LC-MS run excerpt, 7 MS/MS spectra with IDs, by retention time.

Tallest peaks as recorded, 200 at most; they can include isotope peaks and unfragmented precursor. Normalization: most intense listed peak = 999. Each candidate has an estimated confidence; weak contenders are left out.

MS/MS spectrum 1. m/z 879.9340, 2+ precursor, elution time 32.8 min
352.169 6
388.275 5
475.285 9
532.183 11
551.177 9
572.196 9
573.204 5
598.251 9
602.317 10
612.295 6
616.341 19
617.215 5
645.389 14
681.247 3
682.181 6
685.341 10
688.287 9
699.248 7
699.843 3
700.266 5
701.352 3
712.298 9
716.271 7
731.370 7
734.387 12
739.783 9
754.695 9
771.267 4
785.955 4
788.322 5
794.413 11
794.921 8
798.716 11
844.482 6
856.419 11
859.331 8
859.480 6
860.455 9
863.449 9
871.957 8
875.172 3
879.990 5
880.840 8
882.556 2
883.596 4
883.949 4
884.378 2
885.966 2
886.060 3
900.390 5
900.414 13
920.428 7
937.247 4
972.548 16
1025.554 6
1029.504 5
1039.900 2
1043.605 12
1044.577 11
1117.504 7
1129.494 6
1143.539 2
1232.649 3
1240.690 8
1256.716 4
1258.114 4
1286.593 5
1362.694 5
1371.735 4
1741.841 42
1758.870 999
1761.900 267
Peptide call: GDQSDNVALKDNDVIR
Posterior probability: 90%
Precursor mass error: -0.5 ppm
Observed mass: 1757.853 Da
Peak assignments:
* 616.341 = y5
* 731.370 = y6
* 859.480 = y7
* 972.548 = y8
* 1043.605 = y9
* 1256.716 = y11
* 1371.735 = y12
* 617.215 = b6
* 716.271 = b7
* 900.414 = b9
* 1143.539 = b11
* 1025.554 = y9-H2O
* 699.248 = b7-NH3
* 688.287 = a7
* 1758.870 = prec

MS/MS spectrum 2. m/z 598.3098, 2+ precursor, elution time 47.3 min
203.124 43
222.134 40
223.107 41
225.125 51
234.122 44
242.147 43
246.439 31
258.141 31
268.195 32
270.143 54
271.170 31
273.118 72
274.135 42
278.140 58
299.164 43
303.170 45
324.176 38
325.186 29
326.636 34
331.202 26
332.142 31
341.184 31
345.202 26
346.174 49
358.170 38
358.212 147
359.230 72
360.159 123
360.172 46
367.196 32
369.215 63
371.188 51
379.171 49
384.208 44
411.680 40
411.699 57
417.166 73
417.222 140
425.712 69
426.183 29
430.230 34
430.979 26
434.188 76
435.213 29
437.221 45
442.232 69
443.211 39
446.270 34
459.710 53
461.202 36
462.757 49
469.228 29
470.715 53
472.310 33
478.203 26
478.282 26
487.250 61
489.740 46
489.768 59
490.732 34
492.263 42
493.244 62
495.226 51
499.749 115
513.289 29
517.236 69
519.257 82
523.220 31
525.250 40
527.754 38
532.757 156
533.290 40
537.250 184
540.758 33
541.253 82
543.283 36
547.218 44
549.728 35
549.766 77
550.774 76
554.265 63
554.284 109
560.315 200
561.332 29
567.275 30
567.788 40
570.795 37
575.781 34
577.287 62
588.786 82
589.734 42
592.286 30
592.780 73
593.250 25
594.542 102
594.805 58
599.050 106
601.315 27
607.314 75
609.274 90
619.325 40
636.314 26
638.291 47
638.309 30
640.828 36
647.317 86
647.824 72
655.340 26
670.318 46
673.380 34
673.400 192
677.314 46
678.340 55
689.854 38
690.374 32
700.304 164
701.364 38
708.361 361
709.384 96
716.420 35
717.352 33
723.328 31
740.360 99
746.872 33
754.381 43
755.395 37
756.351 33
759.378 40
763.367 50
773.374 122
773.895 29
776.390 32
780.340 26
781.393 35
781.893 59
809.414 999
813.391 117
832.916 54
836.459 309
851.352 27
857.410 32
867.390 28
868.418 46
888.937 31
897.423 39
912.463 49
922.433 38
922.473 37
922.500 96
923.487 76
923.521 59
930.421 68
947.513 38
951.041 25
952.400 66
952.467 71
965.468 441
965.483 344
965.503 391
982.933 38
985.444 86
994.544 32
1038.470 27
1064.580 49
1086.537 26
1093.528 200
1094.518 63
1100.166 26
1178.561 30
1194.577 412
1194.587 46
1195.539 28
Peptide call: MVEYLNATVR
Posterior probability: 90%
Precursor mass error: -1.4 ppm
Observed mass: 1194.605 Da
Peak assignments:
* 446.270 = y4
* 560.315 = y5
* 673.400 = y6
* 836.459 = y7
* 965.503 = y8
* 1064.580 = y9
* 360.159 = b3
* 523.220 = b4
* 636.314 = b5
* 922.433 = b8
* 358.212 = y3-NH3
* 543.283 = y5-NH3
* 203.124 = a2
* 495.226 = a4
Another precursor seems to contribute: NDKHNFQLTVTGAPQWHNQR, 4+, precursor 598.55. Ions: b3 358.170, y3 417.222, b5 609.274, y5 740.360, y6 868.418, y7 965.468, y9 1093.528, y10 1194.577

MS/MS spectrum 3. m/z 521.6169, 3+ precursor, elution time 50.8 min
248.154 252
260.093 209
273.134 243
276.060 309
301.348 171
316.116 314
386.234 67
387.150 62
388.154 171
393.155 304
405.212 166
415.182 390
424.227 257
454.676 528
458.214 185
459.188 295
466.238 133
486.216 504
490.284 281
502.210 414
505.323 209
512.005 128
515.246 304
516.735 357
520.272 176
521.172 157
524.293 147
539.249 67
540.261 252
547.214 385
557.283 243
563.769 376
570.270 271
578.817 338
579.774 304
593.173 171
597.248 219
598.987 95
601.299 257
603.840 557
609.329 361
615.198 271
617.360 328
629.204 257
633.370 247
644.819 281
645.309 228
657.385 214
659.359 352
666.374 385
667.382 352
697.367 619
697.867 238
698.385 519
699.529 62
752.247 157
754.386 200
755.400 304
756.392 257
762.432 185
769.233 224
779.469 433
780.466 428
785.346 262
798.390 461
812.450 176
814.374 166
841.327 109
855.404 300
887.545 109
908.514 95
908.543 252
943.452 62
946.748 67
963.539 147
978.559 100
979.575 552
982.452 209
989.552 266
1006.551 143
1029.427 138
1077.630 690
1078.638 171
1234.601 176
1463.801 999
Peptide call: VAGEEVAQLYLKDK
Posterior probability: 90%
Precursor mass error: -4.0 ppm
Observed mass: 1561.829 Da
Peak assignments:
* 666.374 = y5
* 779.469 = y6
* 978.559 = y8
* 1077.630 = y9
* 603.840 = y10^2+
* 1463.801 = y13
* 486.216 = b5
* 762.432 = y6-NH3
* 659.359 = y11-H2O^2+
* 780.466 = y6 isotope
* 1078.638 = y9 isotope

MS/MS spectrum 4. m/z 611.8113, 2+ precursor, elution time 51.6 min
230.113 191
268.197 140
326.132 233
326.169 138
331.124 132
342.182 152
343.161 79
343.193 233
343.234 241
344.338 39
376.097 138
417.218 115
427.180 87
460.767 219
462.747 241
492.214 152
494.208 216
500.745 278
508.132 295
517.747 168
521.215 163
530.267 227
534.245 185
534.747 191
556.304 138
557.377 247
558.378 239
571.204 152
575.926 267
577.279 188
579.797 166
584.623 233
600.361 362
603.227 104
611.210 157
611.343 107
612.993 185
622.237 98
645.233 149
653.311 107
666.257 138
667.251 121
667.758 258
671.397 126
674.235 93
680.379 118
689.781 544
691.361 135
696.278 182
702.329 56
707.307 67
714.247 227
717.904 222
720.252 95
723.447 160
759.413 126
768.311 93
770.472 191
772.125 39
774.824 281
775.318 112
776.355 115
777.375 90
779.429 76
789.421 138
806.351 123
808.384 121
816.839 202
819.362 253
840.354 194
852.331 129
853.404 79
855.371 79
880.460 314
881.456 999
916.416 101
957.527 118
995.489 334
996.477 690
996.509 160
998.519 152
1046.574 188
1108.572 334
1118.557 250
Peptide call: NLDC(+57.02)YTIPVK
Posterior probability: 90%
Precursor mass error: +1.4 ppm
Observed mass: 1221.608 Da
Peak assignments:
* 343.234 = y3
* 880.460 = y7
* 995.489 = y8
* 1108.572 = y9
* 343.161 = b3
* 666.257 = b5
* 326.132 = b3-NH3

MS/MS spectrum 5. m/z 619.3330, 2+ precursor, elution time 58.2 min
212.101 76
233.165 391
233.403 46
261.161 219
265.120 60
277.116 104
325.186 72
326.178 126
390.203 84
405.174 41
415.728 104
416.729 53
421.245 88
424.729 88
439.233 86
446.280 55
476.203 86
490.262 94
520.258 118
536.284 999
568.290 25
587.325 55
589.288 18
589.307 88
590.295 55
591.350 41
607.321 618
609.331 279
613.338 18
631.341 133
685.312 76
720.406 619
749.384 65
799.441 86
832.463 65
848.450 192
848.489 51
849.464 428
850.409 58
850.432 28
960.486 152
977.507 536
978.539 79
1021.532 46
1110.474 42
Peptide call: LFEQLAPTYR
Posterior probability: 99%
Precursor mass error: +0.9 ppm
Observed mass: 1236.651 Da
Peak assignments:
* 439.233 = y3
* 536.284 = y4
* 607.321 = y5
* 720.406 = y6
* 977.507 = y8
* 261.161 = b2
* 390.203 = b3
* 631.341 = b5
* 799.441 = b7
* 589.307 = y5-H2O
* 590.295 = y5-NH3
* 415.728 = y7-H2O^2+
* 960.486 = y8-NH3
* 613.338 = b5-H2O
* 233.165 = a2
* 265.120 = int TY

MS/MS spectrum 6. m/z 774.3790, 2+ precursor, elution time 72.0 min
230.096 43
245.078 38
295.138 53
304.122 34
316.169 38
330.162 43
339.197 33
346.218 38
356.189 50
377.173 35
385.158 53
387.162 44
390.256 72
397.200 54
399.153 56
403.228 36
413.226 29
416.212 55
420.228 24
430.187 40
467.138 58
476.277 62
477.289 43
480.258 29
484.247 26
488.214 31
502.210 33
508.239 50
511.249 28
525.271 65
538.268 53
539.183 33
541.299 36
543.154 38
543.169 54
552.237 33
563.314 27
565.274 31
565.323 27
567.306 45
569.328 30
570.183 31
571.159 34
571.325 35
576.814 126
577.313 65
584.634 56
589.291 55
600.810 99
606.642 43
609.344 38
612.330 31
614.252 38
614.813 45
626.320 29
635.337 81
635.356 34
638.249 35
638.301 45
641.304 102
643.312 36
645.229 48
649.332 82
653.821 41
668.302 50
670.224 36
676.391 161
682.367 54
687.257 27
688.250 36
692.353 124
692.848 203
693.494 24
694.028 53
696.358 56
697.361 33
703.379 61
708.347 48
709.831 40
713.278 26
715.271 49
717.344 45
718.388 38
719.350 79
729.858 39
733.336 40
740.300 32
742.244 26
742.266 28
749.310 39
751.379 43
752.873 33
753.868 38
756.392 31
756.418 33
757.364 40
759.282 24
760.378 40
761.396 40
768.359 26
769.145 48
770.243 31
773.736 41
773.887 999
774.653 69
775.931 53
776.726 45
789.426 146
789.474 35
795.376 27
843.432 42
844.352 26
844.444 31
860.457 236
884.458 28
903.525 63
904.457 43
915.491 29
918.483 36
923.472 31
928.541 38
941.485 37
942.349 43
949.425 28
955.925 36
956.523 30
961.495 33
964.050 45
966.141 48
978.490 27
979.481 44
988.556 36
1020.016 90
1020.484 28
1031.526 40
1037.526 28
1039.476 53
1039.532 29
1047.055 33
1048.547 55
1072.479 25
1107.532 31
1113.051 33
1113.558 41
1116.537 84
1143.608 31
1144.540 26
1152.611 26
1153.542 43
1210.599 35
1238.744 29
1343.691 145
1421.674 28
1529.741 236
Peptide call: GM(+15.99)YNYNLLSSLTR
Posterior probability: 90%
Precursor mass error: -1.0 ppm
Observed mass: 1546.743 Da
Peak assignments:
* 476.277 = y4
* 563.314 = y5
* 676.391 = y6
* 789.474 = y7
* 903.525 = y8
* 1343.691 = y11
* 645.229 = b5
* 759.282 = b6
* 1072.479 = b9
* 742.244 = b6-NH3

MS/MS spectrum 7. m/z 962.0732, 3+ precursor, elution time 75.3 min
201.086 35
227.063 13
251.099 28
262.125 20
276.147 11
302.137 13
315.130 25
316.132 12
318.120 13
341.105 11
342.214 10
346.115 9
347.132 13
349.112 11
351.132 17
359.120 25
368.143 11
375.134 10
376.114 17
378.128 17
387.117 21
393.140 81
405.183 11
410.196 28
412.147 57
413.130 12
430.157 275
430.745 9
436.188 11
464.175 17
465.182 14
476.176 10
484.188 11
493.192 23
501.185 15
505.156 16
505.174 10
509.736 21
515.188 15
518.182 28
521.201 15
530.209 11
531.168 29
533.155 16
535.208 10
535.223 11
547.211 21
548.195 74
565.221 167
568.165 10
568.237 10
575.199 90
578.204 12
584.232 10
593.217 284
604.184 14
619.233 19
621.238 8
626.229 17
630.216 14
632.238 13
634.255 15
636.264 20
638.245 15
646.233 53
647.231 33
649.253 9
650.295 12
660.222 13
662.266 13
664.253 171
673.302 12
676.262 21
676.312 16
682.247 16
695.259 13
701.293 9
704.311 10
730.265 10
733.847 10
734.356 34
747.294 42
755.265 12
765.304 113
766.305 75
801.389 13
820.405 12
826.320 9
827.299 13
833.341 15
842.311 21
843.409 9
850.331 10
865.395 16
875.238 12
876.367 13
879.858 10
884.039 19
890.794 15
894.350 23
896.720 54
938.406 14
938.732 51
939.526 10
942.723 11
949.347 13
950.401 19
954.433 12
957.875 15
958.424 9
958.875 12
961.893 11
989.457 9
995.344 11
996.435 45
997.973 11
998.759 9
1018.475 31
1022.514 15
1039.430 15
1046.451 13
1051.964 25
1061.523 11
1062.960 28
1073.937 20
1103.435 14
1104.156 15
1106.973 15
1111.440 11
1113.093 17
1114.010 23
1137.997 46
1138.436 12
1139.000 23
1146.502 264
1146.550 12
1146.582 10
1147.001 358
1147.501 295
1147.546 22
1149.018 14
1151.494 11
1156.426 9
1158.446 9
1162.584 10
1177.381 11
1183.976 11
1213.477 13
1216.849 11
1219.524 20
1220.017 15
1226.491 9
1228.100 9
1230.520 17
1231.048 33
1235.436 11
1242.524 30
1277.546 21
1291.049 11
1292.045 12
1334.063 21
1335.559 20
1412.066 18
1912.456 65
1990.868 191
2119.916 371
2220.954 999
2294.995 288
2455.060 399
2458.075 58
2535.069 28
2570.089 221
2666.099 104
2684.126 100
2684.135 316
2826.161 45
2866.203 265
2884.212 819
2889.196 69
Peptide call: AENDYATEDFMMWYVAEQREEEK
Posterior probability: 90%
Precursor mass error: -0.9 ppm
Observed mass: 2883.198 Da
Peak assignments:
* 1018.475 = y8
* 509.736 = y8^2+
* 733.847 = y11^2+
* 1990.868 = y15
* 2119.916 = y16
* 2220.954 = y17
* 1146.502 = y18^2+
* 2455.060 = y19
* 2570.089 = y20
* 2684.126 = y21
* 201.086 = b2
* 315.130 = b3
* 430.157 = b4
* 593.217 = b5
* 664.253 = b6
* 765.304 = b7
* 894.350 = b8
* 1156.426 = b10
* 1137.997 = y18-NH3^2+
* 1219.524 = y19-NH3^2+
* 2666.099 = y21-H2O
* 1334.063 = y21-NH3^2+
* 412.147 = b4-H2O
* 413.130 = b4-NH3
* 747.294 = b7-H2O
* 1138.436 = b10-H2O
* 565.221 = a5
* 636.264 = a6
* 2884.212 = prec
* 359.120 = int END
* 393.140 = int NDY
* 464.175 = int NDYA
* 493.192 = int TEDF
* 316.132 = b3 isotope
* 766.305 = b7 isotope
* 1147.001 = y18^2+ isotope
* 1147.501 = y18^2+ 2nd isotope
* 1220.017 = y19-NH3^2+ isotope

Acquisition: Species: Flavobacterium johnsoniae. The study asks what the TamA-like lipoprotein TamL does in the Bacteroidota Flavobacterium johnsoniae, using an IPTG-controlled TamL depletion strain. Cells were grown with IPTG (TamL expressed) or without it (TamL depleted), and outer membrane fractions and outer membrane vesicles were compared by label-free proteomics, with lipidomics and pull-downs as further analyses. Sample details: medium: CYE medium. Cleavage enzyme: trypsin. MS instrument: timsTOF Pro.